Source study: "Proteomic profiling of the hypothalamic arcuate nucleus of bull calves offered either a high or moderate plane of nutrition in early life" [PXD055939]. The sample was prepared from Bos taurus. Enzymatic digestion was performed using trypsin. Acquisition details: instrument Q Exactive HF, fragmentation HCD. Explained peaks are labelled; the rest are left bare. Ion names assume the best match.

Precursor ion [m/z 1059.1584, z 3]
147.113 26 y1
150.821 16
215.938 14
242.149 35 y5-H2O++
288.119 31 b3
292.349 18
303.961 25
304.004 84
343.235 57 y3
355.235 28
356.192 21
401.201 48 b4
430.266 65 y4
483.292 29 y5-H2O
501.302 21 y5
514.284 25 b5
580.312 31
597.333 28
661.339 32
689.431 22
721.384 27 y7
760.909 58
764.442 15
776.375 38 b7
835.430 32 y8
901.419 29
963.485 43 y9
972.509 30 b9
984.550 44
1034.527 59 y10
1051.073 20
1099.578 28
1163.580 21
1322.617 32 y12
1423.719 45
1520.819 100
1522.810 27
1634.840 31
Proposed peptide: TGELIFDPVSASDTGDFTC(+57.02)QAQNGYASPVK
Confidence: fairly confident, 90%
Next best: nothing close
Modified residues: carbamidomethylation on C19; Monoisotopic mass: 3174.4452 Da; Intensity explained: 45%; Bonds covered: 14 of 29; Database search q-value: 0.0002; Source protein: Junctional adhesion molecule A (F11R, Q9XT56); Location: 193-222; Organism: Bos taurus; Neutral mass: 3174.453 Da; Order not fixed by the main ion series: T1-E3, F6-D7, P8-V9, S10-T18, C19-Q20, G24-Y25, P28-V29